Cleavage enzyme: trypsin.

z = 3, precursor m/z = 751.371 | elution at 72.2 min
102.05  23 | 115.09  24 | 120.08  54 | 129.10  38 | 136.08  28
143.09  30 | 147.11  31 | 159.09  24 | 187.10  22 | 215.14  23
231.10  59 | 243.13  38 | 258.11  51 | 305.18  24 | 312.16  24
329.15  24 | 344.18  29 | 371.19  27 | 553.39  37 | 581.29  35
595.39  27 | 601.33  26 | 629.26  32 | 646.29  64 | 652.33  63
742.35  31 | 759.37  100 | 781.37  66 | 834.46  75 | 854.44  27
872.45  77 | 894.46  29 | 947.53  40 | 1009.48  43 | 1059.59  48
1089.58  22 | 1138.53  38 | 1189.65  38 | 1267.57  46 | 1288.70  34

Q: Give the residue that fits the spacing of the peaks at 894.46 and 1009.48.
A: Taking the difference yields 115.02, in agreement with aspartate (D), residue mass 115.03.

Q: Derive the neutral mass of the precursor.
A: Applying (m/z − 1.00728) × 3 yields 2251.091 Da.

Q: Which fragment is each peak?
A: y1 +K (147.11), y3 +AS (305.18), y5 +FE (581.29), y6 +A (652.33), y7 +E (781.37), y8 +L (894.46), y9 +D (1009.48), y10 +E (1138.53), y11 +E (1267.57), b5 (646.29), b6 +I (759.37), b7 +I (872.45), b5-17 (629.26), b7-18 (854.44), internal-QE (258.11), internal-IQE (371.19), E immonium (102.05), F immonium (120.08)

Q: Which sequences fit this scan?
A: QM[+15.9949]IQEIIIEEDLEAFEASK (secure, 99%)